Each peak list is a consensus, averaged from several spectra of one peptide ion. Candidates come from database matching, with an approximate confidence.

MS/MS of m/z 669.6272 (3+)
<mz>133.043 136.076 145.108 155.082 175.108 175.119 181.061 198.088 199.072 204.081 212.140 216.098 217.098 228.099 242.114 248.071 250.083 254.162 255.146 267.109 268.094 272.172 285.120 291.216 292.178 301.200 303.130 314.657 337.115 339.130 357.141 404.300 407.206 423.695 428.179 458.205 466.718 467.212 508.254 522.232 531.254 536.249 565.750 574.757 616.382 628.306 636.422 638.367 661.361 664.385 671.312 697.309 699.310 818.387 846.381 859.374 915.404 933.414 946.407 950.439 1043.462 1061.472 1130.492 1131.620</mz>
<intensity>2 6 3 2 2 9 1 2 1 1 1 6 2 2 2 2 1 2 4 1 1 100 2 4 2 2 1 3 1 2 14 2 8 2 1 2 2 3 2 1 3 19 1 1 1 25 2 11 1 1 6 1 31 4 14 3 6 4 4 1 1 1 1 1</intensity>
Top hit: [iTRAQ4plex]-FDEYFSQSC[Carbamidomethyl]APGSDPR
ID confidence: firm
Mods: an iTRAQ 4-plex tag on the N-terminus and carbamidomethylation on C9 | Chemical formula: C84[13C]3H123N22[15N]O30S | Theoretical neutral mass: 2005.8598 Da | Cleavages seen: 12 of 15 | Order taken from the database: C9-A10, G12-D14
Annotation: y1 +R (175.119), y2 +P (272.172), y5 +GSD (531.254), y6 +P (628.306), y6++ (314.657), y8 +C[Carbamidomethyl]A (859.374), y9 +S (946.407), b1 +[iTRAQ4plex]-F (292.178), b2 +D (407.206), b3 +E (536.249), b4 +Y (699.310), b5 +F (846.381), b6 +S (933.414), b7 +Q (1061.472), y2-H2O (254.162), y2-NH3 (255.146), b6-H2O (915.404), b7-H2O (1043.462), b8-H2O (1130.492), a3 (508.254), a4 (671.312), a5 (818.387), int. PG (155.082), int. SQ-H2O (198.088), int. SQ (216.098), int. PGS (242.114), int. SC[Carbamidomethyl] (248.071), int. SQS-H2O (285.120), int. SQS (303.130), int. PGSD (357.141), C(cam) immonium (133.043), Y immonium (136.076), cleaved tag (145.108), int. SQ isotope (217.098)

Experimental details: Taxon: Plasmodium falciparum. Which fragmentation method? HCD.